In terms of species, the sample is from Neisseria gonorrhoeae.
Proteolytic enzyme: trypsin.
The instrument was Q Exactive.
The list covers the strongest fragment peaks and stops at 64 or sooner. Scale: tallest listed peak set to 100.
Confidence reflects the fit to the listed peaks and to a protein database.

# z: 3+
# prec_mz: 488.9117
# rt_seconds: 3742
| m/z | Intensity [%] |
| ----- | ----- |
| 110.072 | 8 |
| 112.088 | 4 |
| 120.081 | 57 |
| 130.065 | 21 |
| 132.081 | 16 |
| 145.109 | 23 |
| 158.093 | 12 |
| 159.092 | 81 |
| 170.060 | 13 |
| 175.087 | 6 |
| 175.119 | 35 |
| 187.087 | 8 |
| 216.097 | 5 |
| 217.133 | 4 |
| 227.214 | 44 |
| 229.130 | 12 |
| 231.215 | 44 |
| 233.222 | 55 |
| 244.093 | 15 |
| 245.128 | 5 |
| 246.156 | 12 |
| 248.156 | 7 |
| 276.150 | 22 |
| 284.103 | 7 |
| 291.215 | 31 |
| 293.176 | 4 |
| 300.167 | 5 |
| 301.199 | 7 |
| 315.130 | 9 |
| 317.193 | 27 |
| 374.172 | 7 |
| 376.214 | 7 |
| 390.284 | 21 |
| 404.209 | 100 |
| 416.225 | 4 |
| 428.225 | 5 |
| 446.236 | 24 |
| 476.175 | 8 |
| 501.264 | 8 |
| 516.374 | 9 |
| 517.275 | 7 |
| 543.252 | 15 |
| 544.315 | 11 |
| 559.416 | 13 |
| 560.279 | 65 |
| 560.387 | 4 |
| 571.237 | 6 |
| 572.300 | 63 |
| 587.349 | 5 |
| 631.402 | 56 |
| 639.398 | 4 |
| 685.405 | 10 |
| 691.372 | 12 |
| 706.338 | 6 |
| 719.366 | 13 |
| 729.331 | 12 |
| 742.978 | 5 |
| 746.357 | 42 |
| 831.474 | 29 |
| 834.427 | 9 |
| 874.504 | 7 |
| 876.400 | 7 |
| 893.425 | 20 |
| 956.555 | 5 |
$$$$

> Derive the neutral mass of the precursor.
1463.713 Da, where the mass equals 3 times (m/z − 1.00728).

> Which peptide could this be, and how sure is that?
[iTRAQ4plex]-MQPAFWNEAAR (prob. 99%)

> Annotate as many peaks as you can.
b(2) 404.209, Imm-W 159.092, y(5) 560.279, b(4) 572.300, Imm-F 120.081, y(6) 746.357, y(1) 175.119, y(3) 317.193, y(4) 446.236, whole tag 145.109, b(1) 276.150, y(7) 893.425, int. NE 244.093, y(5)-NH3 543.252, b(5) 719.366, y(1)-NH3 158.093, y(2)-NH3 229.130, a(5) 691.372, y(6)-NH3 729.331, y(2) 246.156, int. NEA 315.130, b(3) 501.264, a(1) 248.156, y(7)-NH3 876.400, a(2) 376.214, y(4)-H2O 428.225, y(3)-NH3 300.167, int. NE-CO 216.097, Imm-R-NH3 112.088

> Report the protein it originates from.
Arginine biosynthesis bifunctional protein ArgJ (argJ, P38434), residues 138 to 148; the same sequence is also encoded elsewhere (other genes: 1).